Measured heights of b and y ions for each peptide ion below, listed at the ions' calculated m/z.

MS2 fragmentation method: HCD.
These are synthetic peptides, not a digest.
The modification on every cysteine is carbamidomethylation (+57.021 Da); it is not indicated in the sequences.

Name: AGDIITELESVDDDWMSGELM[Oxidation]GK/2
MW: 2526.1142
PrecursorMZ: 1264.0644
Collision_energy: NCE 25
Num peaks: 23
204.134 27 y2
351.170 18 y3
357.177 37 b4
464.254 38 y4
470.261 25 b5
571.309 10 b6
650.318 29 y6
700.351 40 b7
737.350 71 y7
813.435 42 b8
868.390 28 y8
942.478 65 b9
1029.510 21 b10
1054.470 29 y9
1128.578 8 b11
1169.497 11 y10
1243.605 9 b12
1284.524 11 y11
1399.550 100 y12
1498.619 21 y13
1585.651 57 y14
1714.693 28 y15
1956.820 6 y17

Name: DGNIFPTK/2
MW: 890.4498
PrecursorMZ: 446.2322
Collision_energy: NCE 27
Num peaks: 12
147.113 15 y1
173.056 17 b2
248.160 13 y2
287.099 41 b3
345.213 100 y3
360.208 1 y6²⁺
400.183 7 b4
492.282 67 y4
547.251 2 b5
605.366 23 y5
719.409 12 y6
776.430 2 y7

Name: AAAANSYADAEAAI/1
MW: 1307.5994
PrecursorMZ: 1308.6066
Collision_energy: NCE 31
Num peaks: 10
143.081 19 b2
214.119 49 b3
285.156 42 b4
399.199 46 b5
486.231 63 b6
649.294 67 b7
720.331 46 b8
835.358 46 b9
1035.438 100 b11
1106.475 44 b12

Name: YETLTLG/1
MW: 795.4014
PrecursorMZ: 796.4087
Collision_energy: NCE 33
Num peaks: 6
189.123 14 y2
290.171 12 y3
293.113 100 b2
394.161 100 b3
507.245 11 b4
608.293 13 b5